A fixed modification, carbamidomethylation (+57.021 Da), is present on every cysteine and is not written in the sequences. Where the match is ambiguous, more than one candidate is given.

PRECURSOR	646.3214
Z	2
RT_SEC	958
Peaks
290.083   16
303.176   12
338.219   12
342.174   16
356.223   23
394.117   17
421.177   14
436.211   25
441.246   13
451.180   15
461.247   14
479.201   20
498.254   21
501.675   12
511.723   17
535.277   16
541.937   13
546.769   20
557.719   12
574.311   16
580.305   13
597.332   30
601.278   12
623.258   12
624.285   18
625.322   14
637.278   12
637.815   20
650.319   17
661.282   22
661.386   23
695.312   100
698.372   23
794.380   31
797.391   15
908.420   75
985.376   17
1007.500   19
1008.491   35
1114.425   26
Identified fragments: 342.174 int. GAVN, 436.211 y4, 535.277 y5, 580.305 b7-NH3, 597.332 b7, 637.815 precursor-NH3(2+), 695.312 y6, 794.380 y7, 908.420 y8, 1007.500 y9
Plausible peptides:
- GVGAVNVCVSSSR (99%)
Mass error: -5.3 ppm | Intensity explained: 40% | Backbone bonds with an ion: 6 of 12 | Order not shown by the fragments: G1-A4, S10-R13

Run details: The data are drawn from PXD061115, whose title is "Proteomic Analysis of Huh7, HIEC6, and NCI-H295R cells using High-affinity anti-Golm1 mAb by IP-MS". The origin of the sample is Homo sapiens. Sample details: strain: HIEC-6; treatment: control IgG pull-down; extract: immunoprecipitation. The protease used was trypsin. MS used: Bruker Daltonics timsTOF series.